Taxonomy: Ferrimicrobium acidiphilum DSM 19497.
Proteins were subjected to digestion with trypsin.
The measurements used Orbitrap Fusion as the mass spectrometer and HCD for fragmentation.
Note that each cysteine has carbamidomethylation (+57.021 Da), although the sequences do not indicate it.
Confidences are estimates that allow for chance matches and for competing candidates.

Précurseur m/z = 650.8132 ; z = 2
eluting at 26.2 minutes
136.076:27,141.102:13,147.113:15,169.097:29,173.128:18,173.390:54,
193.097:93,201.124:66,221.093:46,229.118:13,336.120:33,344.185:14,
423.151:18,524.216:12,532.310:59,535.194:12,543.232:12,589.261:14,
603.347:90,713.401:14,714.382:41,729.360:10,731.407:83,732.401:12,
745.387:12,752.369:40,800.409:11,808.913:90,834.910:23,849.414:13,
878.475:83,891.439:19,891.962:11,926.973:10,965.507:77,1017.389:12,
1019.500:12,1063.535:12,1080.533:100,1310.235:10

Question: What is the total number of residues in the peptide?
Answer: Length: 12 residues.

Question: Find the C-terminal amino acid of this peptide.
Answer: Lysine [K].

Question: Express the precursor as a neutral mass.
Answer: In daltons, 1299.612, from (m/z − 1.00728) × 2.

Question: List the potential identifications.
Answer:
1. GYDSFQAGTNLK | 99%

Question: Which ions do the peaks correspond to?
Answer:
1080.53 y10
193.10 a2
603.35 y6
731.41 y7
878.48 y8
965.51 y9
532.31 y5
221.09 b2
714.38 y7-NH3
336.12 b3
136.08 Y immonium
423.15 b4
147.11 y1
713.40 y7-H2O

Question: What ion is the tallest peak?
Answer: Ion: y10. m/z: 1080.533. Corresponds to the last 10 residues (DSFQAGTNLK), charge 1+.

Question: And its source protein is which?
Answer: RNA polymerase sigma factor (sigR, A0A0D8FUK9), residues 46 to 57.

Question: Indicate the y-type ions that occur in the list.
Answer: y1, y5, y6, y7, y8, y9 and y10.

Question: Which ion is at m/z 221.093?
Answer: The peak at m/z 221.093 is b2: the first 2 residues (GY), charge 1+.